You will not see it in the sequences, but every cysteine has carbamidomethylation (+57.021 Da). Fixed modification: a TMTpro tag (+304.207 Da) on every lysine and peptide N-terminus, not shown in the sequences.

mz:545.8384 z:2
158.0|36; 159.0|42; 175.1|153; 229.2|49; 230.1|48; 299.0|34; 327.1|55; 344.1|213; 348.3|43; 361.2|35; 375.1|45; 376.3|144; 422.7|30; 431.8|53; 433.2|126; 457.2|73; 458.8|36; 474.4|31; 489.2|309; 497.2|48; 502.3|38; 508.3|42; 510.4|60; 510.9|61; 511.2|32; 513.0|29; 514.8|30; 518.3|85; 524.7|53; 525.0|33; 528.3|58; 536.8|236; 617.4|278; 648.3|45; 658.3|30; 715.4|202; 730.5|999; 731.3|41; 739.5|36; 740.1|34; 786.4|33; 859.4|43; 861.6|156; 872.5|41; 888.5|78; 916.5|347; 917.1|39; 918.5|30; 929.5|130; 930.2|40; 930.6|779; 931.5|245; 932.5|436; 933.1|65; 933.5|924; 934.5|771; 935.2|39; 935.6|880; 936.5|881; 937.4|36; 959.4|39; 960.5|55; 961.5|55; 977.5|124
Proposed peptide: AGLALWR
Confidence: 95%
Alternatives: nothing close
Modified residues: only the fixed ones; Calculated mass: 1089.6620 Da; Explained intensity: 31%; Backbone bonds with an ion: 5 of 6; Precursor neutral mass: 1089.662 Da
Ion assignments:
175.1,y1
361.2,y2
474.4,y3
658.3,y5
715.4,y6
376.3,b1
433.2,b2
617.4,b4
730.5,b5
916.5,b6
158.0,y1-NH3
344.1,y2-NH3
457.2,y3-NH3
348.3,a1
518.3,a3
888.5,a6
536.8,prec-H2O²⁺
159.0,imm(W)
731.3,b5 13C

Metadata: Sample species: Streptomyces formicae. Recorded for this sample: material: whole-cell biomass; medium: SFM agar; time: 5 days growth. Digestion was done with trypsin. Spectra were recorded on Orbitrap Eclipse using CID fragmentation. Fragments were measured at unit resolution, so match them within 0.5 m/z.